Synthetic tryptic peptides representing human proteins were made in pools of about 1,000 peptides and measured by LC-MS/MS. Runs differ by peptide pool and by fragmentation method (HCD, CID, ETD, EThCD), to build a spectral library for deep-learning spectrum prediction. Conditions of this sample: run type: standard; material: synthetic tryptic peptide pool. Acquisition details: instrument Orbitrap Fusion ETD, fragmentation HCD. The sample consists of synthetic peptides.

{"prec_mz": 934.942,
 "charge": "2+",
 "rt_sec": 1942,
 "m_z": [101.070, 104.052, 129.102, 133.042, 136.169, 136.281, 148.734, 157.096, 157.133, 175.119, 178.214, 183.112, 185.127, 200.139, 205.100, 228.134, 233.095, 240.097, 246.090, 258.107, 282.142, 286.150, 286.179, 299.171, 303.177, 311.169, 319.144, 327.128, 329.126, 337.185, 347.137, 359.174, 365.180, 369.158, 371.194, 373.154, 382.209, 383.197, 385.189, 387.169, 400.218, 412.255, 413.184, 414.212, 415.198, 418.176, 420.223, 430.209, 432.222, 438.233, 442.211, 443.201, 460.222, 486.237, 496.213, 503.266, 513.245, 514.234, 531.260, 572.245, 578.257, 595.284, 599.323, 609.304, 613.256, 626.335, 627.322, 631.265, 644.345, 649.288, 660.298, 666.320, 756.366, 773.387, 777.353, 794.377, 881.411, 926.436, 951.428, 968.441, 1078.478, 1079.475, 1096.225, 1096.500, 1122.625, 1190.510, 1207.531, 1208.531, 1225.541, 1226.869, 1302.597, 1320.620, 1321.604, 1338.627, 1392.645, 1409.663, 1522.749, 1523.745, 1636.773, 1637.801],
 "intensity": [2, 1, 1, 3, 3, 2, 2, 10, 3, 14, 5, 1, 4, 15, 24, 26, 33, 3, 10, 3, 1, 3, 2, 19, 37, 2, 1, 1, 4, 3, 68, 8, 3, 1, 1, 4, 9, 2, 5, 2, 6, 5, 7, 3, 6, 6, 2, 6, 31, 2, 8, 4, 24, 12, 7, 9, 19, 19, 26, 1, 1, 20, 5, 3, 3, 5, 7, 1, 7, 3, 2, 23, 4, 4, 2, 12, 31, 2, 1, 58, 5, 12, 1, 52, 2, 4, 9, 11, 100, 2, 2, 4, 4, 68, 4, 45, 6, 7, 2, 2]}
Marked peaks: 175.119 -> y1 +R | 303.177 -> y2 +Q | 432.222 -> y3 +E | 595.284 -> y4 +Y | 666.320 -> y5 +A | 794.377 -> y6 +Q | 881.411 -> y7 +S | 968.441 -> y8 +S | 1096.500 -> y9 +Q | 1225.541 -> y10 +E | 1338.627 -> y11 +I | 1409.663 -> y12 +A | 1522.749 -> y13 +L | 233.095 -> b2 +TM | 347.137 -> b3 +N | 460.222 -> b4 +L | 531.260 -> b5 +A | 644.345 -> b6 +I | 773.387 -> b7 +E | 286.150 -> y2-NH3 | 414.212 -> y3-H2O | 578.257 -> y4-NH3 | 649.288 -> y5-NH3 | 777.353 -> y6-NH3 | 1079.475 -> y9-NH3 | 1207.531 -> y10-H2O | 1320.620 -> y11-H2O | 1321.604 -> y11-NH3 | 1392.645 -> y12-NH3 | 329.126 -> b3-H2O | 442.211 -> b4-H2O | 513.245 -> b5-H2O | 514.234 -> b5-NH3 | 626.335 -> b6-H2O | 627.322 -> b6-NH3 | 756.366 -> b7-NH3 | 205.100 -> a2 | 319.144 -> a3 | 503.266 -> a5 | 926.436 -> precursor-NH3^2+ | 157.133 -> internal LA-CO | 185.127 -> internal LA | 200.139 -> internal NL-CO | 228.134 -> internal NL | 240.097 -> internal EQ-H2O | 246.090 -> internal MN | 258.107 -> internal EQ | 299.171 -> internal NLA | 359.174 -> internal MNL | 371.194 -> internal IEQ | 412.255 -> internal NLAI | 430.209 -> internal MNLA | 101.070 -> imm. Q | 104.052 -> imm. M | 1208.531 -> y10-H2O isotope | 1523.745 -> y13 isotope
Peptide candidates:
- TMNLAIEQSSQAYEQR 0.99
PTMs: none; Formula: C77H125N23O29S; Calculated monoisotopic mass: 1867.8734 Da; Bonds covered: 14 of 15; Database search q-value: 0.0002